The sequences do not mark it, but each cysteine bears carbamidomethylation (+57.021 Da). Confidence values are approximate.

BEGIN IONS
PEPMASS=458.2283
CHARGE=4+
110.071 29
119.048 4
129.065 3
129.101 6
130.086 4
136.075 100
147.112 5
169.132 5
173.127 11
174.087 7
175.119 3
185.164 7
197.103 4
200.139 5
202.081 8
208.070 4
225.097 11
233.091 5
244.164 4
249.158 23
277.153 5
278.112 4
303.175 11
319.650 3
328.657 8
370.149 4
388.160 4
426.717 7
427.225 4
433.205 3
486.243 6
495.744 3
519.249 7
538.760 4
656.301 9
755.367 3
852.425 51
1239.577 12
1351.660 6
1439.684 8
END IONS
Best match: LYNSLYSHPVHSEQR - secure, 99%
Chemical formula: C81H120N24O25 | Monoisotopic mass: 1828.8856 Da | Mass error: -0.8 ppm | Cleavages seen: 10 of 14 | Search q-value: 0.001 | Precursor neutral mass: 1828.884 Da | Order not fixed by the main ion series: L1-Y2, S4-L5, S7-H8, S12-E13
Peak annotations: 175.119 = y1 +R; 303.175 = y2 +Q; 519.249 = y4 +SE; 656.301 = y5 +H; 328.657 = y5++; 755.367 = y6 +V; 852.425 = y7 +P; 426.717 = y7++; 538.760 = y9++ +SH; 1239.577 = y10 +Y; 1439.684 = y12 +SL; 277.153 = b2 +LY; 319.650 = y5-H2O++; 486.243 = y8-H2O++; 249.158 = a2; 174.087 = NS-CO internal; 197.103 = SH-CO internal; 202.081 = NS internal; 225.097 = SH internal; 278.112 = YN internal; 370.149 = YSH-H2O internal; 388.160 = YSH internal; 110.071 = immonium H; 136.075 = immonium Y

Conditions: Digestion enzyme: trypsin. The mass spectrometer used for acquisition was Q Exactive. Peaks come from MaxQuant's processed lists, in which most multiply charged fragments are given as 1+.